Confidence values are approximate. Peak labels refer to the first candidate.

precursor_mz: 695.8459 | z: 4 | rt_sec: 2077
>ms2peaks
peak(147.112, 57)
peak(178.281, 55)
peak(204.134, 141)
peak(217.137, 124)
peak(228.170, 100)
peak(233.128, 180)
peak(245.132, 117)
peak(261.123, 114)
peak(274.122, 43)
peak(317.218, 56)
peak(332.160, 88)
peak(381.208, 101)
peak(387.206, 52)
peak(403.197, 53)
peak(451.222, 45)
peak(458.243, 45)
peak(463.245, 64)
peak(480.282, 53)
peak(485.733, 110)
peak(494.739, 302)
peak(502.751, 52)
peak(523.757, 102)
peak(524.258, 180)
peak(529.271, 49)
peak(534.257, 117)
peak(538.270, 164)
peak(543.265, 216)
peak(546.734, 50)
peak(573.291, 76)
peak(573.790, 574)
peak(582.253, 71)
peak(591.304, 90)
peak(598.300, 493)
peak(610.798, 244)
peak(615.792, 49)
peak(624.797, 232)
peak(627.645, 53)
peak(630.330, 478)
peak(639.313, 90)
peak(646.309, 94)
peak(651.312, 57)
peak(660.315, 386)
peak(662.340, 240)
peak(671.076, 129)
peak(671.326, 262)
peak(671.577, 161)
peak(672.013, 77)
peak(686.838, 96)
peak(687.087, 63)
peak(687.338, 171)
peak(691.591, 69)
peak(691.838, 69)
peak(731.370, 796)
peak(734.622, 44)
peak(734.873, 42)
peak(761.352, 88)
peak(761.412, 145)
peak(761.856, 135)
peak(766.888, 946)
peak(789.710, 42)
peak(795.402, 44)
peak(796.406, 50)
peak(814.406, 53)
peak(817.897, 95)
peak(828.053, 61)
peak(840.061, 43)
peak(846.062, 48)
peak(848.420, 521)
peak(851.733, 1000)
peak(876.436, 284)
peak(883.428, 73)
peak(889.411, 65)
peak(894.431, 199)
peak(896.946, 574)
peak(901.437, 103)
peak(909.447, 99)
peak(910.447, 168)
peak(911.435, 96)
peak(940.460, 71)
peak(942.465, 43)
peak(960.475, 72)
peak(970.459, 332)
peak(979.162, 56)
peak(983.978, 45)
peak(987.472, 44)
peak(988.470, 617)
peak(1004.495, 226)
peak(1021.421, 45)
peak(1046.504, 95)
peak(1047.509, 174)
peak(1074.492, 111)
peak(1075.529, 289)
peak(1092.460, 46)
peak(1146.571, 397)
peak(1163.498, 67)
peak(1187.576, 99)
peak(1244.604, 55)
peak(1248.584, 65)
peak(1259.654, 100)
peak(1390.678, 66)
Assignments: 147.112 -> y(1) | 463.245 -> y(3) | 591.304 -> y(4) | 662.340 -> y(5) | 761.412 -> y(6) | 381.208 -> y(6)++ | 876.436 -> y(7) | 1004.495 -> y(8) | 502.751 -> y(8)++ | 1075.529 -> y(9) | 538.270 -> y(9)++ | 1146.571 -> y(10) | 573.790 -> y(10)++ | 1259.654 -> y(11) | 630.330 -> y(11)++ | 731.370 -> y(13)++ | 766.888 -> y(14)++ | 848.420 -> y(15)++ | 896.946 -> y(16)++ | 598.300 -> y(16)+++ | 940.460 -> y(17)++ | 983.978 -> y(18)++ | 789.710 -> y(21)+++ | 828.053 -> y(22)+++ | 851.733 -> y(23)+++ | 894.431 -> y(24)+++ | 671.076 -> y(24)++++ | 228.170 -> b(2) | 814.406 -> b(7) | 901.437 -> b(8) | 451.222 -> b(8)++ | 988.470 -> b(9) | 494.739 -> b(9)++ | 543.265 -> b(10)++ | 1248.584 -> b(11) | 624.797 -> b(11)++ | 660.315 -> b(12)++ | 761.352 -> b(14)++ | 817.897 -> b(15)++ | 573.291 -> y(4)-H2O | 987.472 -> y(8)-NH3 | 687.338 -> y(12)-NH3++ | 883.428 -> b(8)-H2O | 970.459 -> b(9)-H2O | 485.733 -> b(9)-H2O++ | 534.257 -> b(10)-H2O++ | 615.792 -> b(11)-H2O++ | 651.312 -> b(12)-H2O++ | 960.475 -> a(9) | 691.591 -> precursor-NH3++++ | 1390.678 -> precursor++ | 217.137 -> internal-ML-CO | 233.128 -> internal-PY-CO | 245.132 -> internal-ML | 261.123 -> internal-PY | 274.122 -> internal-AAM | 332.160 -> internal-PYA | 387.206 -> internal-AAML | 403.197 -> internal-PYAA | 671.326 -> y(24)++++ isotope | 671.577 -> y(24)++++ 2nd isotope | 691.838 -> precursor-NH3++++ isotope | 761.856 -> b(14)++ isotope
Sequences that fit:
- VKADRDESSPYAAMLAAQDVAQRC[Carbamidomethyl]K - 90%
Modifications: carbamidomethylation on C24 | Calculated monoisotopic mass: 2779.3381 Da | Measured neutral mass: 2779.354 Da

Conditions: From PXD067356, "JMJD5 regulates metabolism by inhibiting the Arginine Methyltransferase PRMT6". The study's record names Homo sapiens and Mus musculus. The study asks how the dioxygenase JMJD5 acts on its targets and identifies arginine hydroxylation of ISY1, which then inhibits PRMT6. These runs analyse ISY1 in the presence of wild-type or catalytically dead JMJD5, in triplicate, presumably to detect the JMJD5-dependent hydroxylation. Conditions of this sample: genotype: JMJD5 wild type. The enzyme used for digestion was trypsin. The instrument was Orbitrap Fusion Lumos, and the fragmentation method was HCD.